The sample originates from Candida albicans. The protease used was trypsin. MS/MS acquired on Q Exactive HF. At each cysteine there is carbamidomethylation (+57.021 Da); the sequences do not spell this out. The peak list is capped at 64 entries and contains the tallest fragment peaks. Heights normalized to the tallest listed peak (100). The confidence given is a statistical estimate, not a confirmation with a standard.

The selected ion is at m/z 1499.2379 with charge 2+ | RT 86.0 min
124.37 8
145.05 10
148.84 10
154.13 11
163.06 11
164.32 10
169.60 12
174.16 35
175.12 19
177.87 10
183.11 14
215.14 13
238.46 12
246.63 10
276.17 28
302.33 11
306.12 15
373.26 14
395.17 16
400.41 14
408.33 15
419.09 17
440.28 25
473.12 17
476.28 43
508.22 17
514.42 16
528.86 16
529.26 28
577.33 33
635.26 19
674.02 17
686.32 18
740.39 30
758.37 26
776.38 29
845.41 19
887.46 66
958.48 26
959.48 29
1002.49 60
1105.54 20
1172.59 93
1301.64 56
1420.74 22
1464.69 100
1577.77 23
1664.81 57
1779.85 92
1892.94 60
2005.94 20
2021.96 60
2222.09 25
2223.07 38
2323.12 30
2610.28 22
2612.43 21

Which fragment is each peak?
y(1) 175.12 | b(2) 215.14 | y(2) 276.17 | y(4) 476.28 | b(6)-H2O 529.26 | y(5) 577.33 | y(6) 740.39 | b(8)-H2O 758.37 | b(8) 776.38 | b(9)-H2O 845.41 | y(7) 887.46 | b(10)-H2O 958.48 | b(10)-NH3 959.48 | y(8) 1002.49 | b(11) 1105.54 | y(10) 1172.59 | y(11) 1301.64 | y(12) 1464.69 | y(13) 1577.77 | y(14) 1664.81 | y(15) 1779.85 | y(16) 1892.94 | y(17) 2021.96 | y(19) 2222.09 | y(20) 2323.12

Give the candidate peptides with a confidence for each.
TLSSSAQTSIEIDSLYEGIDFYTSITR
Conf.: 99%